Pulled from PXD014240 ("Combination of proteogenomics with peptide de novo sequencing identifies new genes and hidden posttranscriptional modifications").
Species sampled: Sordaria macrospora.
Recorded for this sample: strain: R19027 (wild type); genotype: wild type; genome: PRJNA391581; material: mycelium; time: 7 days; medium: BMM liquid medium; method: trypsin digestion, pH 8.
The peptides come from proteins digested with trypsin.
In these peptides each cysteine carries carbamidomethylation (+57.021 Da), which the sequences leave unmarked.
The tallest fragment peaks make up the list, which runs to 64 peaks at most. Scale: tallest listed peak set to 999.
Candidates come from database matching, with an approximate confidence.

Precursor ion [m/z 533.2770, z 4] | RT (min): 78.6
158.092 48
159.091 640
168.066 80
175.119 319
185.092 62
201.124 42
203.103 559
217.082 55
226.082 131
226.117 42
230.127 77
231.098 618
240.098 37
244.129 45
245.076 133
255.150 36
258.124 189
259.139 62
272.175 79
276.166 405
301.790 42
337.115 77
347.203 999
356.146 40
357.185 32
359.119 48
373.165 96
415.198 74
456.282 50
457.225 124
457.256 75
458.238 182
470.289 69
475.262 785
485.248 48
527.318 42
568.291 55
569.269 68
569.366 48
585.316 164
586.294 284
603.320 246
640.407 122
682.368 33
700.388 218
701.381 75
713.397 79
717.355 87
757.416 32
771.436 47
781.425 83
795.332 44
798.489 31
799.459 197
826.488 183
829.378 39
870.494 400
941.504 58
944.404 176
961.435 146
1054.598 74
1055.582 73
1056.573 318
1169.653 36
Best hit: TEIDKIVAWLDENQQATR, 0.99
Modifications: none
Formula: C92H148N26O32
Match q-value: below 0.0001
Protein's organism: Sordaria macrospora
Order not fixed by the main ion series: T1-E2, I3-I6, D11-N13
Annotated peaks: {"y1": 175.12, "y2": 276.17, "y3": 347.20, "y4": 475.26, "y5": 603.32, "y8": 961.44, "b2": 231.10, "b6": 700.39, "b7": 799.46, "b8": 870.49, "b9": 1056.57, "b10": 1169.65, "y1-NH3": 158.09, "y2-NH3": 259.14, "y4-H2O": 457.26, "y4-NH3": 458.24, "y5-H2O": 585.32, "y5-NH3": 586.29, "y7-NH3": 829.38, "y7-NH3²⁺": 415.20, "y8-NH3": 944.40, "a2": 203.10, "int(DE-CO)": 217.08, "int(AW-CO)": 230.13, "int(DK)": 244.13, "int(DE)": 245.08, "int(AW)": 258.12, "int(DEN)": 359.12, "int(DKIV)": 456.28, "immonium W": 159.09}